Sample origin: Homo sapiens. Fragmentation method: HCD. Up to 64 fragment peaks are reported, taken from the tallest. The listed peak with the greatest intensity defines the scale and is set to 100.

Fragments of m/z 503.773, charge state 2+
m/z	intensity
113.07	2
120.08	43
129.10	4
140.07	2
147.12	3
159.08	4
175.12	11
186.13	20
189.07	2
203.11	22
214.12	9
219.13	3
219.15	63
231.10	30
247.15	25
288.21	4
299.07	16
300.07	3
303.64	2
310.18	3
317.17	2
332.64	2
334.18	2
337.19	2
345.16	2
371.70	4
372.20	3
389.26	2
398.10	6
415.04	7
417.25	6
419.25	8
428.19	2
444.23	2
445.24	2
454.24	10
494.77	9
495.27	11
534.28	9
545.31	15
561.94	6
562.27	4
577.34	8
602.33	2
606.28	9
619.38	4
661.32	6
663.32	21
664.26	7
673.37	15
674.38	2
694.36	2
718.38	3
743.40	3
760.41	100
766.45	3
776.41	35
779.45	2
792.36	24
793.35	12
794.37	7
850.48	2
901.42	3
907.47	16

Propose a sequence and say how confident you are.
1) VFSQQELR (prob. 99%)

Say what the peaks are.
120.08 [imm. F]; 175.12 [y1]; 219.15 [a2]; 247.15 [b2]; 288.21 [y2]; 334.18 [b3]; 337.19 [y5^2+]; 371.70 [y6-H2O^2+]; 372.20 [y6-NH3^2+]; 417.25 [y3]; 445.24 [y7-H2O^2+]; 454.24 [y7^2+]; 494.77 [parent-H2O^2+]; 495.27 [parent-H2O^2+ isotope]; 545.31 [y4]; 673.37 [y5]; 760.41 [y6]; 907.47 [y7]

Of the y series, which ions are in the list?
y1, y2, y3, y4, y5, y6 and y7.

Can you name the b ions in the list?
b2 and b3.

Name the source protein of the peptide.
Methionine-R-sulfoxide reductase B3 (MSRB3, Q8IXL7), residues 44 to 51.

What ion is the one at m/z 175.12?
The ion y1 gives the peak at m/z 175.12; it corresponds to the last residue (R), charge 1+.